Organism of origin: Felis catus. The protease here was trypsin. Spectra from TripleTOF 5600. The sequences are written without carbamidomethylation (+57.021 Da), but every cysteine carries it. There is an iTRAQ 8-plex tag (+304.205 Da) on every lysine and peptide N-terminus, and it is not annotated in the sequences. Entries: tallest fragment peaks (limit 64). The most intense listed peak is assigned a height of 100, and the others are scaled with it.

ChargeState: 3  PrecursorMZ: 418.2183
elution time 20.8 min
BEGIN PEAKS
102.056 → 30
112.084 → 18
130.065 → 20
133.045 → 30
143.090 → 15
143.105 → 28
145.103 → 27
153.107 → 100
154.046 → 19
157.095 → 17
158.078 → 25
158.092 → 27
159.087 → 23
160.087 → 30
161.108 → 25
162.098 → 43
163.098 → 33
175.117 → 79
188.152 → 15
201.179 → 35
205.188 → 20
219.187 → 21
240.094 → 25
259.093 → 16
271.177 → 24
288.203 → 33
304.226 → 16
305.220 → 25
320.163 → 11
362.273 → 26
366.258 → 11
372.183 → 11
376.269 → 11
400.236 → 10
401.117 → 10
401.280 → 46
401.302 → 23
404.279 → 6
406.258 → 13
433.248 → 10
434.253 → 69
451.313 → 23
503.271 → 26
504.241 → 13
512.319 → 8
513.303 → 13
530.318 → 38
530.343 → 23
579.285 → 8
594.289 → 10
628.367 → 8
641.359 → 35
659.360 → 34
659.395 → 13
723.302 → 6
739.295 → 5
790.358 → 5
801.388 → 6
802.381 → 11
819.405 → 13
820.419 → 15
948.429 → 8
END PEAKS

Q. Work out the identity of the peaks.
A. [(175.117, "y1"), (434.253, "b1"), (401.280, "y3"), (530.318, "y4"), (641.359, "y5-H2O"), (659.360, "y5"), (288.203, "y2"), (158.092, "y1-NH3"), (271.177, "y2-NH3"), (819.405, "y6"), (406.258, "a1"), (513.303, "y4-NH3"), (802.381, "y6-NH3"), (594.289, "b2"), (512.319, "y4-H2O"), (801.388, "y6-H2O")]

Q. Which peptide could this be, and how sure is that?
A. ECEEIIR
Estimated confidence: 0.95
Not ruled out: none